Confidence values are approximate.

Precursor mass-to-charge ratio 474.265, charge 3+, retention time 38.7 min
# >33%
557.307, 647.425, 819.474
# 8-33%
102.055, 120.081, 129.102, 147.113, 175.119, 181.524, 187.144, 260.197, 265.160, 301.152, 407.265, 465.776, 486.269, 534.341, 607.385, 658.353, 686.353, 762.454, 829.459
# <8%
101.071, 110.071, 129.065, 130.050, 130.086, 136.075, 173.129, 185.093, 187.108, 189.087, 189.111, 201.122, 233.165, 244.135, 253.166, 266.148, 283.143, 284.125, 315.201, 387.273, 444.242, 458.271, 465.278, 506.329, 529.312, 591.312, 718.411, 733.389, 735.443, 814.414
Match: LRSEAEQTVFLK
Probability: 99%
Molecular formula: C63H105N17O20; Monoisotopic mass: 1419.7722 Da; Share of listed intensity explained: 42%; Cleavages seen: 8 of 11; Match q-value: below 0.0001; Source protein: RAP domain-containing protein (TGME49_237010, S8EW79); Protein positions: 614-625; Protein's organism: Toxoplasma gondii; Measured neutral mass: 1419.773 Da; Residues whose order the peaks leave open: L1-E4
What each peak is: Q immonium (101.071), E immonium (102.055), F immonium (120.081), y1-H2O (129.102), y1-NH3 (130.086), y1 (147.113), b2-NH3 (253.166), y2 (260.197), y3 (407.265), a4 (458.271), b4 (486.269), y4 (506.329), a5 (529.312), b5 (557.307), y5 (607.385), a6 (658.353), b6 (686.353), y6-NH3 (718.411), y6 (735.443), b7 (814.414)
Apparently also in the isolation window: KGDLFLVR [z=2] - y1 (175.119), b3 (301.152), y3 (387.273), y4 (534.341), y5 (647.425), y6 (762.454), y7 (819.474)

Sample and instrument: In terms of species, the sample is from Toxoplasma gondii ME49. The sample: strain: ME49; extract: in-gel tryptic digest. The digesting enzyme was trypsin. The instrument in this experiment was Orbitrap Eclipse.